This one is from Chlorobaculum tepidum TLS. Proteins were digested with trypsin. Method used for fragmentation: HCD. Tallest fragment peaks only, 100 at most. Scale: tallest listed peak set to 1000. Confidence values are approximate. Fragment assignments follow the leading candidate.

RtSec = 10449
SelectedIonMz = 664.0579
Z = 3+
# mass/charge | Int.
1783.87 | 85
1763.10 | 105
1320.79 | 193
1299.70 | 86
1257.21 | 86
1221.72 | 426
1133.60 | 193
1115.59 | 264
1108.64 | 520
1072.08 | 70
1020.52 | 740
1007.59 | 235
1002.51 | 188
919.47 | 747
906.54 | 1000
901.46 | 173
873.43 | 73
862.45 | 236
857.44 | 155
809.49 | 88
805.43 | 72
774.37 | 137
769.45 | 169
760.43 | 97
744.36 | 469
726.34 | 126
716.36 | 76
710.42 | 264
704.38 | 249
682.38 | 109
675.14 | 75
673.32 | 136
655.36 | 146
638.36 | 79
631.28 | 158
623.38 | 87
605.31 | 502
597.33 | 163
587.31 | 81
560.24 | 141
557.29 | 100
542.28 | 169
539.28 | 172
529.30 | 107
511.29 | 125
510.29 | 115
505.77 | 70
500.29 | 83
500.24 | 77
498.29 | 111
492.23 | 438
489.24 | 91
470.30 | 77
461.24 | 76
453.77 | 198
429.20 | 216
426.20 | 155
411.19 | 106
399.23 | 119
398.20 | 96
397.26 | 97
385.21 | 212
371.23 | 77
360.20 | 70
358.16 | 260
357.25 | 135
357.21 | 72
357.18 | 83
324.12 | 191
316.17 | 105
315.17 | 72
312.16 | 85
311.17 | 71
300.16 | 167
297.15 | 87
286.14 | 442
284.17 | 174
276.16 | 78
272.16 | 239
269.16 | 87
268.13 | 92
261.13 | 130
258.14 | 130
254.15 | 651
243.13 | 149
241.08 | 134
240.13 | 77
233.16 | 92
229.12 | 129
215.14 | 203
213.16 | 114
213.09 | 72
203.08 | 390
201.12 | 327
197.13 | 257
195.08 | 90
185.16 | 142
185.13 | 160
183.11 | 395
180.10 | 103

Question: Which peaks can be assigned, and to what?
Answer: 183.11 (b2-18), 201.12 (b2), 254.15 (b3-18), 272.16 (b3), 284.17 (y2), 286.14 (IGD internal), 300.16 (TTP internal), 357.18 (AIGD internal), 385.21 (GDIV internal), 397.26 (y3), 399.23 (IGDI internal), 453.77 (y8^2), 510.29 (PVLAE internal), 529.30 (a6), 539.28 (b6-18), 557.29 (b6), 597.33 (y5), 623.38 (PVLAEL internal), 710.42 (y6), 769.45 (b8), 809.49 (y7), 906.54 (y8), 1007.59 (y9), 1108.64 (y10), 1221.72 (y11), 1320.79 (y12)

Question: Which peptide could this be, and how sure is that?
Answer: {"LSAIGDIVLTTPVLAELHK": "99%"}

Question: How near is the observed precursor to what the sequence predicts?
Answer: m/z calculated: 664.0576. Resulting error: +0.4 ppm.